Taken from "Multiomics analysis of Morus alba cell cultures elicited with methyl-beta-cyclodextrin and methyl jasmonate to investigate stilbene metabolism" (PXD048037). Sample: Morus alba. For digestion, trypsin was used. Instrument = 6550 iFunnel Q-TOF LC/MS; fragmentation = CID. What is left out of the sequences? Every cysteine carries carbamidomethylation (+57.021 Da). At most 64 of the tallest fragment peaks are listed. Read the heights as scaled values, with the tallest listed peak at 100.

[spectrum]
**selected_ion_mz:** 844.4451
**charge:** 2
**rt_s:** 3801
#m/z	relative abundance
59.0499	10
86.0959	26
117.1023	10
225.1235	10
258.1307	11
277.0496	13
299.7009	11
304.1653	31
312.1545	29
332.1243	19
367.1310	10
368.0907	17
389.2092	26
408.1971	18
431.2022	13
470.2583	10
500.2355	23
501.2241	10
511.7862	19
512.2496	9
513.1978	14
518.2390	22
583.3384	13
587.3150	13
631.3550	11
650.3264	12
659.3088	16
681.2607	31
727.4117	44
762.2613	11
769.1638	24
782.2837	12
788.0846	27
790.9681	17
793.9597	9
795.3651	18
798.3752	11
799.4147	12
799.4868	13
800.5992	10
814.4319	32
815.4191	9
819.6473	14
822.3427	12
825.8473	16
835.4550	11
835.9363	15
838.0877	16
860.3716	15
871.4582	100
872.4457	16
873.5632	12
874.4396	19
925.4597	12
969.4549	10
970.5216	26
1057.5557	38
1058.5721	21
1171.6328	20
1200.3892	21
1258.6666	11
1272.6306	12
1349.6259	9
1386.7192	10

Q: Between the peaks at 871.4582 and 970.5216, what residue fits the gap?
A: A gap of 99.0634 fits valine (V), residue mass 99.0684.

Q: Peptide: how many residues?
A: It contains 16 residues.

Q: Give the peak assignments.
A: imm(L/I) (86.0959), y2 (304.1653), b4 (389.2092), b5-H2O (500.2355), b5 (518.2390), y6 (727.4117), b8-H2O (799.4147), y7 (814.4319), p-H2O^2+ (835.4550), p-NH3^2+ (835.9363), y8 (871.4582), b9 (874.4396), y9 (970.5216), y10 (1057.5557), y13 (1386.7192)

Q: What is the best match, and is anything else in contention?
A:
* TSLSELSVGSPVNLER (confidence 99%)

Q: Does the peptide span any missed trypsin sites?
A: None were missed.

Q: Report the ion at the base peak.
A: The ion observed at m/z 871.4582 is y8. It represents the last 8 residues (GSPVNLER), charge 1+.

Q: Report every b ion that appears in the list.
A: b4, b5 and b9.

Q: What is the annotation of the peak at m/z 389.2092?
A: mz=389.2092; ion=b4; description=the first 4 residues (TSLS), charge 1+